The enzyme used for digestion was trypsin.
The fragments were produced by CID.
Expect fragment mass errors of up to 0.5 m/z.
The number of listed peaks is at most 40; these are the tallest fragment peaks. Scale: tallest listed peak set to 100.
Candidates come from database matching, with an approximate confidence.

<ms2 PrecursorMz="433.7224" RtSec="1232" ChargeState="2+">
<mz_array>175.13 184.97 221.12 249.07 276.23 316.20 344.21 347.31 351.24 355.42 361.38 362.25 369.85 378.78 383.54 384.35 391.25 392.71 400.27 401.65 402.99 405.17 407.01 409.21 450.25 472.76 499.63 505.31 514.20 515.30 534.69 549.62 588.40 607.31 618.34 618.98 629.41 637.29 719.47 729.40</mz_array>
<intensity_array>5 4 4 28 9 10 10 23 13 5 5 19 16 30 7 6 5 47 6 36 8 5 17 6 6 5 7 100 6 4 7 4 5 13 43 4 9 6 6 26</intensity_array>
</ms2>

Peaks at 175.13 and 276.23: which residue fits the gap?
Subtraction gives 101.10, which matches the residue mass of threonine (T) (101.05).

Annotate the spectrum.
* 175.13 = y(1) +R
* 276.23 = y(2) +T
* 347.31 = y(3) +A
* 505.31 = y(5) +SA
* 618.34 = y(6) +L
* 719.47 = y(7) +T
* 249.07 = b(2) +M(ox)T
* 362.25 = b(3) +L
* 400.27 = y(4)-H2O
* 351.24 = y(7)-H2O 2+
* 344.21 = b(3)-H2O
* 221.12 = a(2)

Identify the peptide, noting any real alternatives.
M(ox)TLSAATR (99%)

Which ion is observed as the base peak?
The ion at m/z 505.31 is y(5), corresponding to the last 5 residues (SAATR), charge 1+.

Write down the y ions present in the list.
y1, y2, y3, y5, y6 and y7.